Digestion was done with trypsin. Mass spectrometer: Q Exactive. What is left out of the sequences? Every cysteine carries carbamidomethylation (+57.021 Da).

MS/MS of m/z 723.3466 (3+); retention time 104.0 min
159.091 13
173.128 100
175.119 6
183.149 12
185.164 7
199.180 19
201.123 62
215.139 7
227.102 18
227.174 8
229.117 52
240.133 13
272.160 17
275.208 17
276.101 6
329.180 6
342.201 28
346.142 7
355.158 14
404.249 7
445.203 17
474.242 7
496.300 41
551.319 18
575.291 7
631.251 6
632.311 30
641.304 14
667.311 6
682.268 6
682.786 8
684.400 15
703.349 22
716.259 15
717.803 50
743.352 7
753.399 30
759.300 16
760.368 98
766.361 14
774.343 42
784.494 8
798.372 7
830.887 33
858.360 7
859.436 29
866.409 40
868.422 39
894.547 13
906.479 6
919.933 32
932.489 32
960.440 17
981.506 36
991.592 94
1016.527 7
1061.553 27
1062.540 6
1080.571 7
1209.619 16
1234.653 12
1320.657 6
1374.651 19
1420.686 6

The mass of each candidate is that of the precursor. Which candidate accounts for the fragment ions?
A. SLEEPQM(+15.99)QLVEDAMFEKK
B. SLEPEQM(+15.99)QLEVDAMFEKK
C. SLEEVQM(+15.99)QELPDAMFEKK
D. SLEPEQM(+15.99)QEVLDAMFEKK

D, i.e. SLEPEQM(+15.99)QEVLDAMFEKK. How many b and y ions match? 8 for A, 8 for B, 7 for C and 10 for D.

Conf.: 0.99
Peak labels:
mz,ion
275.208,y2
404.249,y3
551.319,y4
753.399,y6
868.422,y7
981.506,y8
1080.571,y9
1209.619,y10
919.933,y15²⁺
201.123,b2
1320.657,y11-NH3
798.372,y13-NH3²⁺
173.128,a2
342.201,EVL internal
355.158,PEQ internal
759.300,PEQM(+15.99)QE internal